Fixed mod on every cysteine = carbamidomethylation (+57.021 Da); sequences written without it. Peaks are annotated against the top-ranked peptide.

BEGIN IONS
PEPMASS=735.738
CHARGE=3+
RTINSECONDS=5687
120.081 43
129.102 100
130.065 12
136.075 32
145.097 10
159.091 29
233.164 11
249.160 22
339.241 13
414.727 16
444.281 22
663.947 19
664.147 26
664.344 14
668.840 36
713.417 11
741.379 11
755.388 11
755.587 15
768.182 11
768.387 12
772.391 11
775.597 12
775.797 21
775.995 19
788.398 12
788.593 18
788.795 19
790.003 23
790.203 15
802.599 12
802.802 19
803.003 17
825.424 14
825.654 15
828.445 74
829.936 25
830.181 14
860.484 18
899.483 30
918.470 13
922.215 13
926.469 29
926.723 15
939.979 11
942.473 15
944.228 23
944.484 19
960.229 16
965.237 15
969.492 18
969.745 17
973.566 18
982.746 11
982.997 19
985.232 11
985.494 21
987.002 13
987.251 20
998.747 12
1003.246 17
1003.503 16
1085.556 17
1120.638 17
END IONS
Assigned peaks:
mz,ion
444.281,y4
828.445,y8
414.727,y8²⁺
899.483,y9
1085.556,y10
129.102,b2²⁺
713.417,b6
860.484,b7
973.566,b8
1120.638,b9
249.160,y5-H2O²⁺
339.241,int PLK
120.081,imm F
159.091,imm W
Best hit: KKEDLVFIFWAPESAPLKS
Conf.: very likely
Formula: C106H161N23O28
Calculated mass: 2204.1881 Da
Intensity explained: 34%
Cleavages seen: 8 of 18
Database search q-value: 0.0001
Precursor neutral mass: 2204.192 Da

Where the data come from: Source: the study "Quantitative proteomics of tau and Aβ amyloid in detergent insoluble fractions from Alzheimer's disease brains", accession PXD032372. Derived from Homo sapiens. Proteins were cut into peptides with Lys-N. These are HCD spectra acquired on Orbitrap Eclipse.